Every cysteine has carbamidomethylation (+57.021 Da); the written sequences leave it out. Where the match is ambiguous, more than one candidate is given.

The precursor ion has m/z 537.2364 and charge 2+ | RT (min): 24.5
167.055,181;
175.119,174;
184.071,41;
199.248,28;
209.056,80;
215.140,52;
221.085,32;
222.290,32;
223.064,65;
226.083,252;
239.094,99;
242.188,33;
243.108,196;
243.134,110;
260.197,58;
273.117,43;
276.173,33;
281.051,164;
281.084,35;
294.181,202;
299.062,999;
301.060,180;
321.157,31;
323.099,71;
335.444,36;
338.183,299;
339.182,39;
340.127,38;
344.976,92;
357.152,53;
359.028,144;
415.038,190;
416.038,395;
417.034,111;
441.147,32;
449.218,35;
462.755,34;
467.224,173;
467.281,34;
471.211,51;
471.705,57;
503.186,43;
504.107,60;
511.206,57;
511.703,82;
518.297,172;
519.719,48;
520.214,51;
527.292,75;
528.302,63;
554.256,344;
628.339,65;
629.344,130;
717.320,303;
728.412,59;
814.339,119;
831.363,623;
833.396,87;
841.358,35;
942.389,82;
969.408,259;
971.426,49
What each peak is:
- 175.119: y1
- 226.083: b2-NH3
- 243.108: b2
- 321.157: y2-NH3
- 338.183: y2
- 340.127: b3-NH3
- 357.152: b3
- 449.218: y3-H2O
- 467.224: y3
- 471.211: y7-H2O²⁺
- 471.705: y7-NH3²⁺
- 503.186: b4-NH3
- 520.214: b4
- 554.256: y4
- 717.320: y5
- 814.339: y6-NH3
- 831.363: y6
- 942.389: y7-NH3
Best hit: NQNYSEYR - 99%
Theoretical neutral mass: 1072.4574 Da
Bond coverage: 6 of 7
Neutral mass: 1072.458 Da
Order not fixed by the main ion series: N1-Q2

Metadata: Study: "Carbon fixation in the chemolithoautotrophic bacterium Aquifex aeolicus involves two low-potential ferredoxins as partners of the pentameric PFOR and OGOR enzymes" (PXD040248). The sample was obtained from Aquifex aeolicus. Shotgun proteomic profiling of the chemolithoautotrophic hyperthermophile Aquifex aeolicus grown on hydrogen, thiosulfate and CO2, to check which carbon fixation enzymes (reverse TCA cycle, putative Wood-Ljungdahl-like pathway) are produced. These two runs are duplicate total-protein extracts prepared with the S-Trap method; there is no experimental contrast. Conditions of this sample: strain: VF5; material: cells; medium: SME mineral medium with thiosulfate under H2/CO2; time: late exponential phase; extract: total protein extract (5% SDS), S-Trap digestion. Digestion: trypsin. Spectra were acquired by HCD fragmentation; the instrument was Q Exactive.